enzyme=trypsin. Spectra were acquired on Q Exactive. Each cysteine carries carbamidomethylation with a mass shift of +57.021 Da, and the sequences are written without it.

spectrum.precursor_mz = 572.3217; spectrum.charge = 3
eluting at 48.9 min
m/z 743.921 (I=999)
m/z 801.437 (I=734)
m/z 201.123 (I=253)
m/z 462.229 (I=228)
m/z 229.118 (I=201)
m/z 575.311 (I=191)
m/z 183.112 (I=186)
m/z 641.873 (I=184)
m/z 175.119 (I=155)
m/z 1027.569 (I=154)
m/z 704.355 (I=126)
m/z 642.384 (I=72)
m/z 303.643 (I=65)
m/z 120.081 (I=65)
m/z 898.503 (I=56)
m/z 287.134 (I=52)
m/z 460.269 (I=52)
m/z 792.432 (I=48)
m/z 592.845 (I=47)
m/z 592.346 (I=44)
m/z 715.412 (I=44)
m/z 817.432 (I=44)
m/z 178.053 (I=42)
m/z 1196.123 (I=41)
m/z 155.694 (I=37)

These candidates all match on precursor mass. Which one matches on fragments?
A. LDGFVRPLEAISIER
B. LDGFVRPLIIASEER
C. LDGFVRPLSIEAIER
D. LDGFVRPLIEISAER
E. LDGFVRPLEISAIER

Choice D (LDGFVRPLIEISAER). Looking at matched b and y ions, we get 10 for A, 11 for B, 10 for C, 13 for D and 11 for E.

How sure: 0.99
Marked peaks:
- 120.081: Imm-F
- 175.119: y1
- 201.123: a2
- 229.118: b2
- 287.134: y2-NH3
- 462.229: y4
- 575.311: y5
- 592.346: y10++
- 592.845: y10++ isotope
- 641.873: y11++
- 704.355: y6
- 715.412: y12++
- 743.921: y13++
- 792.432: y14-H2O++
- 801.437: y14++
- 817.432: y7
- 898.503: b8
- 1027.569: y9